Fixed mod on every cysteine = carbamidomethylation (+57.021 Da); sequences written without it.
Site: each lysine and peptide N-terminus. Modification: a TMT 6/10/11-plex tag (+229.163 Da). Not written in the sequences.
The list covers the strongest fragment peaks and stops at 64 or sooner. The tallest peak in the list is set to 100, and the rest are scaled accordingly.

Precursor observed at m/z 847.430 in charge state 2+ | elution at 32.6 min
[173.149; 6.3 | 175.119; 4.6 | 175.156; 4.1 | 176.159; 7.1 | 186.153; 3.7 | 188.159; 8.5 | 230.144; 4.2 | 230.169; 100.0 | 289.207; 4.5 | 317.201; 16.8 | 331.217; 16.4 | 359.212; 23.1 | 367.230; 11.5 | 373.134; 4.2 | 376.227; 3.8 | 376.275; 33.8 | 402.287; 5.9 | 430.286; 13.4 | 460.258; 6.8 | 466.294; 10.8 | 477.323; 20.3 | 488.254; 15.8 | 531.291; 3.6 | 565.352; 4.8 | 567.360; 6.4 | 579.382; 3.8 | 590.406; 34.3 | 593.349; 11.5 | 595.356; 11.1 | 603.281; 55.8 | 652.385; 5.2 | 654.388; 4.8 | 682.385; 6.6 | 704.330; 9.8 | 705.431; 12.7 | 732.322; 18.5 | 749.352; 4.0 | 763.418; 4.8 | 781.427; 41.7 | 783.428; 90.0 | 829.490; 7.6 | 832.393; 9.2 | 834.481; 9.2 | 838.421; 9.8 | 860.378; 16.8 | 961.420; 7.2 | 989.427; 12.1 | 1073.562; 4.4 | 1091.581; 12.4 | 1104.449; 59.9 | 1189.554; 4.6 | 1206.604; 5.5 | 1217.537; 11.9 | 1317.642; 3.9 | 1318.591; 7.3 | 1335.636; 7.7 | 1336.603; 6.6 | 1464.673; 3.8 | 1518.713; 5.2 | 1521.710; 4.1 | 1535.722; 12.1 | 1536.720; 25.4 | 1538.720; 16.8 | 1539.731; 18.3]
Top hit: EEDEQEDLTK
Certainty: 0.99
Bonds covered: 9 of 9
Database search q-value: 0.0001
Residues whose order the peaks leave open: none
Peak labels: 230.169 is whole tag; 1104.449 is b7+; 603.281 is b3+; 590.406 is y3+; 376.275 is y1+; 359.212 is b1+; 477.323 is y2+; 732.322 is b4+; 860.378 is b5+; 331.217 is a1+; 488.254 is b2+; 705.431 is y4+; 1091.581 is y7+; 989.427 is b6+; 1217.537 is b8+; 838.421 is p-H2O++; 704.330 is a4+; 834.481 is y5+; 1335.636 is y9+; 1318.591 is b9+; 460.258 is a2+; 1206.604 is y8+; 1073.562 is y7-H2O+; 373.134 is internal DEQ; 1317.642 is y9-H2O+

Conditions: The study covers Homo sapiens and Mus musculus. Experimental condition: method: TMT isobaric labelling, high pH reversed-phase fractionation, nanoLC-MS/MS DDA; fraction: fraction 11. Protein digestion was performed with trypsin. Fragmentation used: HCD.